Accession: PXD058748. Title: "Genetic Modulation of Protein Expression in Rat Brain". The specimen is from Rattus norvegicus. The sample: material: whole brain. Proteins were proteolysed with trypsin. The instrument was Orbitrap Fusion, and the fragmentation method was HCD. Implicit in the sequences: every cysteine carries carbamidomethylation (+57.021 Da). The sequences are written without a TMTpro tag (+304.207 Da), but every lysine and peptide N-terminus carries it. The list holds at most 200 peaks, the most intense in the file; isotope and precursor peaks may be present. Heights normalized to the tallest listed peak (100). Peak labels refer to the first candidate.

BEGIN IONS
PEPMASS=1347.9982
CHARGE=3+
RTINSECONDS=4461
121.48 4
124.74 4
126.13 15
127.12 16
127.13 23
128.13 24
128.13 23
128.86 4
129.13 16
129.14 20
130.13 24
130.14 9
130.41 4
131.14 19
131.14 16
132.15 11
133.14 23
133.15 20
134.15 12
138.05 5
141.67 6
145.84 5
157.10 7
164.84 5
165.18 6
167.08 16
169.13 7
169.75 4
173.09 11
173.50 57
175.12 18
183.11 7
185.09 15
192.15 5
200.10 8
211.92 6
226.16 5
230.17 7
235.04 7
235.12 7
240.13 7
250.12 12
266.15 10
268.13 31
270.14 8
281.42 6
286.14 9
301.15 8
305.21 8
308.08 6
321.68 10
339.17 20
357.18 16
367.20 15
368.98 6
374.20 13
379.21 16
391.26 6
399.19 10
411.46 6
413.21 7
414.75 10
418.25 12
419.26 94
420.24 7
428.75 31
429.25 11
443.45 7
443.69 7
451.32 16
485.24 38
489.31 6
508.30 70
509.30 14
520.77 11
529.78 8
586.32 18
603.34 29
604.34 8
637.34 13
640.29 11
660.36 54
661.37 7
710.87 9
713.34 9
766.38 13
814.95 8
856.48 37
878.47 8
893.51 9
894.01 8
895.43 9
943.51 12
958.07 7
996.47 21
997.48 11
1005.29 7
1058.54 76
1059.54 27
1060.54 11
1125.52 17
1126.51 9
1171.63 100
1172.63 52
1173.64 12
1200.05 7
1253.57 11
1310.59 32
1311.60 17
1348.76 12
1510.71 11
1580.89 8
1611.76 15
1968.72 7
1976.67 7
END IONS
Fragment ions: 175.12 [y1]; 508.30 [y4]; 637.34 [y5]; 766.38 [y6]; 895.43 [y7]; 996.47 [y8]; 1125.52 [y9]; 1253.57 [y10]; 1310.59 [y11]; 1510.71 [y13]; 1611.76 [y14]; 419.26 [b1]; 603.34 [b3]; 660.36 [b4]; 856.48 [b6]; 943.51 [b7]; 1058.54 [b8]; 1171.63 [b9]; 586.32 [b3-NH3]; 391.26 [a1]; 157.10 [internal PS-CO]; 167.08 [internal PS-H2O]; 173.09 [internal TA]; 185.09 [internal PS]; 200.10 [internal AQ]; 235.12 [internal PH]; 268.13 [internal PST-H2O]; 286.14 [internal PST]; 301.15 [internal TAQ]; 339.17 [internal PSGP]; 357.18 [internal QVE]; 399.19 [internal PVSD]; 413.21 [internal SDLP]; 485.24 [internal PSTAQ]; 305.21 [intact tag]; 126.13 [reporter]; 127.12 [reporter]; 127.13 [reporter]; 128.13 [reporter]; 128.13 [reporter]; 129.13 [reporter]; 129.14 [reporter]; 130.13 [reporter]; 130.14 [reporter]; 131.14 [reporter]; 131.14 [reporter]; 132.15 [reporter]; 133.14 [reporter]; 133.15 [reporter]; 134.15 [reporter]; 509.30 [y4 iso1]; 604.34 [b3 iso1]; 661.37 [b4 iso1]; 997.48 [y8 iso1]; 1059.54 [b8 iso1]; 1060.54 [b8 iso2]; 1126.51 [y9 iso1]; 1172.63 [b9 iso1]; 1173.64 [b9 iso2]; 1311.60 [y11 iso1]
Rank 1: NPSGPVSDLPSTAQVEPSVTYTSLGQETEEEPHVR (confident)
Molecular formula: C167[13C]7H274N44[15N]2O64; Monoisotopic mass: 4040.9776 Da; Error: -1.2 ppm; Matched intensity: 72%; Protein: Similar to solute carrier family 35, member F1 (Predicted) (Slc35f1, A6K487); Residues: 372-406; Organism: Rattus norvegicus; Precursor neutral mass: 4040.973 Da; Order not shown by the fragments: P2-S3, P5-V6, P10-Y21, S23-L24, P32-V34